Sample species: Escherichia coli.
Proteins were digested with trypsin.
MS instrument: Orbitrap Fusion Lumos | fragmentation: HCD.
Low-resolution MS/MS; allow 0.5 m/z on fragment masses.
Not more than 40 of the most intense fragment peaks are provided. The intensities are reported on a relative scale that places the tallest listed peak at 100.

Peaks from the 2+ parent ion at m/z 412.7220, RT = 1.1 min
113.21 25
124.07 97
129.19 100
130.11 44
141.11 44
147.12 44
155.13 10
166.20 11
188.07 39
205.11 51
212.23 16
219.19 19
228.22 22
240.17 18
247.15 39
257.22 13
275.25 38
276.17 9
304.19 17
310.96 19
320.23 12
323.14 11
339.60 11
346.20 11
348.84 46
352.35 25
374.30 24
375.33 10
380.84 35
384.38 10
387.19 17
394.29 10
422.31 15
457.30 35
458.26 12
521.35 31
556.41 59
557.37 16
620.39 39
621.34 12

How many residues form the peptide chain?
7 residues in total.

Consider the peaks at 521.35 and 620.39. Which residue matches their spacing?
Observed difference: 99.04. Matching residue: valine (V). Residue mass: 99.07.

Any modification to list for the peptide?
Yes (oxidation on M2 and oxidation on M4).

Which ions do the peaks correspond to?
{"y1": 147.12, "b2": 205.11, "y2-H2O": 257.22, "y2": 275.25, "b3": 304.19, "y5^2": 310.96, "y3": 374.30, "y6^2": 384.38, "y4": 521.35, "y5": 620.39, "y5 M+1": 621.34}

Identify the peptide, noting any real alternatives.
GM[Oxidation]VM[Oxidation]VKK
ID confidence: 99%

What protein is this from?
Aspartate ammonia-lyase (aspA, Q8XDS0), residues 50 to 56.

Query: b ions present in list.
b2 and b3.

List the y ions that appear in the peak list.
y1, y2, y3, y4, y5 and y6.